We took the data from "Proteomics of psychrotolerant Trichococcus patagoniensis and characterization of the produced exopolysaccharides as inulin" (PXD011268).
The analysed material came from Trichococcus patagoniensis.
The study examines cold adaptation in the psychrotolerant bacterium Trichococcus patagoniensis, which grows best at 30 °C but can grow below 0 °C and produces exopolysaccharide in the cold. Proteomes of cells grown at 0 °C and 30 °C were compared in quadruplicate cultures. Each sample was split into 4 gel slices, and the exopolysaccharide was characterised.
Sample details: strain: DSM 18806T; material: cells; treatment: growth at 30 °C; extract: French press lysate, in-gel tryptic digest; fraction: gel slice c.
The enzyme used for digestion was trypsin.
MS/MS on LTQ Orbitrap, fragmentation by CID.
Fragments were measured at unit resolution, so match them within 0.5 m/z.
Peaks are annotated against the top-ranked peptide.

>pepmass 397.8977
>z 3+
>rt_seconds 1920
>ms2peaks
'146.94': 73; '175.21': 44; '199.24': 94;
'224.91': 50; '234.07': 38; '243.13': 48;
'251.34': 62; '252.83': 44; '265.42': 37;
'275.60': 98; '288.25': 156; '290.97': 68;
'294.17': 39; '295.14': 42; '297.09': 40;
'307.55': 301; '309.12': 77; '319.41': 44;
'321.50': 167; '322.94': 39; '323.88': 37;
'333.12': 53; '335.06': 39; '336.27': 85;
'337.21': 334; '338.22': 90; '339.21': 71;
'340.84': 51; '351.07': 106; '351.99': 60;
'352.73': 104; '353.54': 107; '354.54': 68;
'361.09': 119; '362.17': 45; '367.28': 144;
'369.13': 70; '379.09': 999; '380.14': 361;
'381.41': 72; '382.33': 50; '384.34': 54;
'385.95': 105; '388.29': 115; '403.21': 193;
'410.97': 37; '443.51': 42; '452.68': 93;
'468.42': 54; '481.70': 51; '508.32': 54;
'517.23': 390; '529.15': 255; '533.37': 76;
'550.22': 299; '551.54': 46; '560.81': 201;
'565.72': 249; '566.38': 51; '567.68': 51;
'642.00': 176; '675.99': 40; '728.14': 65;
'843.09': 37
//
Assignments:
mz,ion
175.21,y1
288.25,y2
403.21,y3
550.22,y4
275.60,y4 2+
517.23,y8 2+
560.81,y9 2+
529.15,b5
321.50,b6 2+
452.68,b8 2+ or y7 2+
Likeliest peptide: ASEKIIFDIR (very high, 99%)
Modifications: none; Monoisotopic mass: 1190.6659 Da; Mass error: +4.5 ppm; Bonds covered: 7 of 9; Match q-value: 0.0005; Taxon: Trichococcus patagoniensis; Measured neutral mass: 1190.671 Da; Order taken from the database: E3-I5